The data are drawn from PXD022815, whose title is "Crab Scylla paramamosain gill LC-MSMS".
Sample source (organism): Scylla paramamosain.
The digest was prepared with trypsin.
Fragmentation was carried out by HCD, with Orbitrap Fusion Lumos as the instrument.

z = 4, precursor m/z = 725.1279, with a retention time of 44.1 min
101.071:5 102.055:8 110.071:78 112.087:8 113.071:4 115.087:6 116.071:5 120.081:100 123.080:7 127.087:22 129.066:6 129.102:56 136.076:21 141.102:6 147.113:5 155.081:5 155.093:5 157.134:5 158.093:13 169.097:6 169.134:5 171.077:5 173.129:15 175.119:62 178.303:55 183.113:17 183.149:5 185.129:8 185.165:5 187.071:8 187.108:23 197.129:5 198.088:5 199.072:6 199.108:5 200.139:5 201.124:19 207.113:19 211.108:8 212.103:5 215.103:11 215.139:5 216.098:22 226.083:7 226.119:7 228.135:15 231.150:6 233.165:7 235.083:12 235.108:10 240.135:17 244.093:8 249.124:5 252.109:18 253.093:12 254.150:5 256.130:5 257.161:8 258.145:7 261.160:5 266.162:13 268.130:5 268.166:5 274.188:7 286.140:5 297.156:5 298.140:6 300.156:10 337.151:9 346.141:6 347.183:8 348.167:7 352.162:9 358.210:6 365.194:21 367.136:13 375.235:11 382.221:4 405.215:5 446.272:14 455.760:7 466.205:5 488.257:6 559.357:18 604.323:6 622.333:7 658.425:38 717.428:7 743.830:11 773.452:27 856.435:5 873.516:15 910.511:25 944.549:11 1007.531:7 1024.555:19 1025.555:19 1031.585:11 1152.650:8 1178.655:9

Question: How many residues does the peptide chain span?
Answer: It contains 25 residues.

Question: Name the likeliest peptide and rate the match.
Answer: LNHKEFSFIADVTNEKNHDVLATVR
Confidence: high
Other candidates: none

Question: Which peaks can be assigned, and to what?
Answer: {"y1": 175.12, "y2": 274.19, "y3": 375.24, "y4": 446.27, "y5": 559.36, "y6": 658.43, "y7": 773.45, "y8": 910.51, "y8^2": 455.76, "y9": 1024.56, "y10": 1152.65, "b2": 228.14, "b3": 365.19, "b5": 622.33, "b7": 856.44, "y1-NH3": 158.09, "y2-NH3": 257.16, "y3-NH3": 358.21, "y9-NH3": 1007.53, "b2-NH3": 211.11, "b3-H2O": 347.18, "b3-NH3": 348.17, "b5-H2O": 604.32, "a2": 200.14, "int(IA-CO)": 157.13, "int(VT-CO)": 173.13, "int(VT-H2O)": 183.11, "int(IA)": 185.13, "int(AD)": 187.07, "int(DV-CO)": 187.11, "int(TN-H2O)": 198.09, "int(VT)": 201.12, "int(FS-CO)": 207.11, "int(DV)": 215.10, "int(TN)": 216.10, "int(NE-H2O)": 226.08, "int(FI-CO)": 233.17, "int(FS)": 235.11, "int(KE-H2O)": 240.14, "int(NE)": 244.09, "int(NH)": 252.11, "int(HD)": 253.09, "int(KE)": 258.15, "int(FI)": 261.16, "int(HK)": 266.16, "int(ADV)": 286.14, "int(IAD)": 300.16, "int(HDV)": 352.16, "int(NHD)": 367.14, "int(KEF)": 405.22, "int(NHDV)": 466.21, "imm E": 102.06, "imm H": 110.07, "imm R-NH3": 112.09, "imm F": 120.08, "y9 13C": 1025.56}

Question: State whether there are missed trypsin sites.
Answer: 2, located after K4 and K16.

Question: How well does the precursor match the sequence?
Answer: The theoretical value, m/z 725.1281, yields a relative error of -0.2 ppm.